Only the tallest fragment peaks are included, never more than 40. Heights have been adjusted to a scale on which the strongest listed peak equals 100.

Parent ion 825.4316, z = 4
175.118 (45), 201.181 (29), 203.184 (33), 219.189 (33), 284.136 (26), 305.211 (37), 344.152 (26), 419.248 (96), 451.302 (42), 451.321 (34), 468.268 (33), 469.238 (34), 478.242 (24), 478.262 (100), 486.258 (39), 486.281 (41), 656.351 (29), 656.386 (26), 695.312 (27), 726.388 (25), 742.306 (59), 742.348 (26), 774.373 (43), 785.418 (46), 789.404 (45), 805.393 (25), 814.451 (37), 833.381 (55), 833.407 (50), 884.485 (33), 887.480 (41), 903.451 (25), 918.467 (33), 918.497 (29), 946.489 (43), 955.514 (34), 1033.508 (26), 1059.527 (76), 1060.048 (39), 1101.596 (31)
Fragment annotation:
* 175.118 = y1+
* 486.258 = y4+
* 656.386 = y6+
* 785.418 = y7+
* 884.485 = y8+
* 955.514 = y9+
* 478.262 = y9++
* 468.268 = b1+
* 1059.527 = b17++
* 469.238 = y4-NH3+
* 1060.048 = y20-NH3++
* 305.211 = whole tag
Candidates, best first: {"(+304.21)-YFVSSGFAFIHANSVADIIAVEAVPVDR": "90%"}
Theoretical neutral mass: 3297.7341 Da; Precursor mass error: -11.1 ppm; Explained intensity: 34%; Stretches of unproven order: F2-D17, A23-V24, P25-D27

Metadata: This sample is of Arachis hypogaea origin. The digesting enzyme was trypsin. Acquisition was done on TripleTOF 5600.